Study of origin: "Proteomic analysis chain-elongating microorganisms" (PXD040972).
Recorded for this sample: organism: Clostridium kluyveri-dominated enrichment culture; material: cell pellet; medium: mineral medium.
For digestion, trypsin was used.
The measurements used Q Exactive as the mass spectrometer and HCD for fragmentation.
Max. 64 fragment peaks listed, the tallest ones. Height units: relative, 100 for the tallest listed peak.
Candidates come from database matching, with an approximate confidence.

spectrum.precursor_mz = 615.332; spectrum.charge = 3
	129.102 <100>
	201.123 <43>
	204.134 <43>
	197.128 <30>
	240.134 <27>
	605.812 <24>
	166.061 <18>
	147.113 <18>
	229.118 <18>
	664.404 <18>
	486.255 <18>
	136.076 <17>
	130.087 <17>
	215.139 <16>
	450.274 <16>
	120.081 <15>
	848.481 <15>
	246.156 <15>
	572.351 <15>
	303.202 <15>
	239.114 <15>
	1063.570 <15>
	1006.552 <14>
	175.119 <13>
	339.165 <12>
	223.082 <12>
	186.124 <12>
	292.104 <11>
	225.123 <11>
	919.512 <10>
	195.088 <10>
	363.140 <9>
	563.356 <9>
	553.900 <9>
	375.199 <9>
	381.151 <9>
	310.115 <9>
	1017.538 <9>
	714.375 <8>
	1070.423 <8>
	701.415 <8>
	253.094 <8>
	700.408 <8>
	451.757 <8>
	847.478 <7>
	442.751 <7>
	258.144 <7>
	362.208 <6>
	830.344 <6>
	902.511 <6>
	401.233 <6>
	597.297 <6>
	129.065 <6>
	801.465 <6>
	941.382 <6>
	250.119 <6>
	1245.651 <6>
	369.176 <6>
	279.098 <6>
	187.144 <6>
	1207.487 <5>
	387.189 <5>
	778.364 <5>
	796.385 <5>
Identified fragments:
147.113  y1 +K
204.134  y2 +G
303.202  y3 +V
450.274  y4 +F
563.356  y5 +I
664.404  y6 +T
801.465  y7 +H
401.233  y7 2+
902.511  y8 +T
451.757  y8 2+
1017.538  y9 +D
1245.651  y11 +DI
229.118  b2 +VE
486.255  b4 +KE
714.375  b6 +ID
129.102  y1-H2O
130.087  y1-NH3
186.124  y2-H2O
442.751  y8-H2O 2+
201.123  a2
362.208  internal TIF
369.176  internal EKE-H2O
387.189  internal EKE
120.081  immonium F
Putative IDs:
1) VEKEIDIDTHTIFVGK	near certain
Mods: none | Intensity explained: 48% | Cleavages seen: 13 of 15 | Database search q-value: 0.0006